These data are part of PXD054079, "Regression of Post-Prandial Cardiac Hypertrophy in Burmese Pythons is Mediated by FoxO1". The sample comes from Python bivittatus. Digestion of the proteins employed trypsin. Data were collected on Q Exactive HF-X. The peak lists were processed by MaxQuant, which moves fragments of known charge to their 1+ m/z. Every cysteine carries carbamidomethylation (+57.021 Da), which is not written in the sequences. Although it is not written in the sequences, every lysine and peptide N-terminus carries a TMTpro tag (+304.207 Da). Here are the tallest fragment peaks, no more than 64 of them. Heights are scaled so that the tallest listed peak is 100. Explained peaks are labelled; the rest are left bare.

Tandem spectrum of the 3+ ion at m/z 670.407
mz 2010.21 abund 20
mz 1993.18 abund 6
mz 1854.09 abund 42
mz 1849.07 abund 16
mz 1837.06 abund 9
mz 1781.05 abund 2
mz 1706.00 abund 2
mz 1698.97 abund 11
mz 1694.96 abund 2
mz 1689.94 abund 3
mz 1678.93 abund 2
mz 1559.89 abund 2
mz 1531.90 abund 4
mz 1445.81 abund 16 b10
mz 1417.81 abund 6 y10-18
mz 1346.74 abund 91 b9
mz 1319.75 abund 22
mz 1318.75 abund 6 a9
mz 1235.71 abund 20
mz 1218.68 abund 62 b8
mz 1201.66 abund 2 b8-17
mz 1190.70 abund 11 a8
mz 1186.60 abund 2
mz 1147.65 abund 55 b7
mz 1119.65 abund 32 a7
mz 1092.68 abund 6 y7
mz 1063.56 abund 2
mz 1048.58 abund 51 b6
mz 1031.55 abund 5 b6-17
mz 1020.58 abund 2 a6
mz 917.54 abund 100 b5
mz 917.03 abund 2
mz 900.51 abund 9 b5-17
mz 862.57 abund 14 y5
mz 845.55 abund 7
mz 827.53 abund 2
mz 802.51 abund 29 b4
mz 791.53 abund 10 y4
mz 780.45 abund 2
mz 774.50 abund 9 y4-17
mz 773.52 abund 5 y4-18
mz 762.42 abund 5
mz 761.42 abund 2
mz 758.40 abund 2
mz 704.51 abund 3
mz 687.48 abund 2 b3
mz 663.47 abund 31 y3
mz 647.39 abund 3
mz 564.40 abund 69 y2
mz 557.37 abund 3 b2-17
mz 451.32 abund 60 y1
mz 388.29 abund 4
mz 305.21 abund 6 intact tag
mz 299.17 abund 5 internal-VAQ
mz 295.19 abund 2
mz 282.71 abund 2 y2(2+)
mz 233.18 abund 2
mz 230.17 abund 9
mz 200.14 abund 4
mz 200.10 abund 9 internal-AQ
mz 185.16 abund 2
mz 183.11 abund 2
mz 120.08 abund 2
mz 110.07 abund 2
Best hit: RLIDDMVAQVLK - 99%
Formula: C77[13C]14H159N19[15N]4O24S | Monoisotopic mass: 2008.2000 Da | Cleavages seen: 9 of 11 | Protein: Isocitrate dehydrogenase [NADP] (IDH2, A0A9F2R1W4) | Protein positions: 236-247 | Measured neutral mass: 2008.199 Da | Peptide ends: one end was not made by the enzyme | Order taken from the database: R1-I3